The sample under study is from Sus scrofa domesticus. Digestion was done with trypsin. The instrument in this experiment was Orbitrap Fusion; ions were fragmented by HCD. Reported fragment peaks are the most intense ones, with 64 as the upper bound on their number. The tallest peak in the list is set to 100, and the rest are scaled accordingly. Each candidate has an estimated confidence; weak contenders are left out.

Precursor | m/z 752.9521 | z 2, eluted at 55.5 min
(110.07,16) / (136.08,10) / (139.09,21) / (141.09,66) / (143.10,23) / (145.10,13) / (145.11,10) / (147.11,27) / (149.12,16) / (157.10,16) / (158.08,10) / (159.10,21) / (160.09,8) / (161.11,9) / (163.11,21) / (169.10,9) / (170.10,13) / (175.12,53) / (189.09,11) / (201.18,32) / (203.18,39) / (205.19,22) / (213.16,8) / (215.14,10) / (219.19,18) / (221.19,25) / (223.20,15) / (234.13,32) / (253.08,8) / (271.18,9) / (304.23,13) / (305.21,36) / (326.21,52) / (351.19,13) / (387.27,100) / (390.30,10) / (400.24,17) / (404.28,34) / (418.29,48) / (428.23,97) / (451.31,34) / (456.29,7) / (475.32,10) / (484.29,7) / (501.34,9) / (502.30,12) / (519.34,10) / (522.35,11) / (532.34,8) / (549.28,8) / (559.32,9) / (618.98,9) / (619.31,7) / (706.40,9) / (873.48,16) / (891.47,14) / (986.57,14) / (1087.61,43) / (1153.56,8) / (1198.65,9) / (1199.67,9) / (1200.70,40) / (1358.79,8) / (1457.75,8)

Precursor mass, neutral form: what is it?
Multiplying (m/z − 1.00728) by 2 gives a neutral mass of 1503.890 Da.

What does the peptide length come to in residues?
11 amino acid residues.

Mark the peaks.
y1 (175.12); y3 (387.27); y4 (502.30); y5 (559.32); y8 (873.48); y9 (986.57); y10 (1087.61); b1 (418.29); b2 (519.34); y2-NH3 (271.18); y4-H2O (484.29); y8-H2O++ (428.23); b2-H2O (501.34); b9-H2O (1199.67); b9-NH3 (1200.70); a1 (390.30)

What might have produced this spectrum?
#1 (itraq8)-ITLSQVGDVLR | very high, 99%

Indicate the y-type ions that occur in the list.
y1, y3, y4, y5, y8, y9 and y10.

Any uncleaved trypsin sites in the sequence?
There are none.

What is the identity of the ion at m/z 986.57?
The peak at m/z 986.57 belongs to y9, i.e. the last 9 residues (LSQVGDVLR), charge 1+.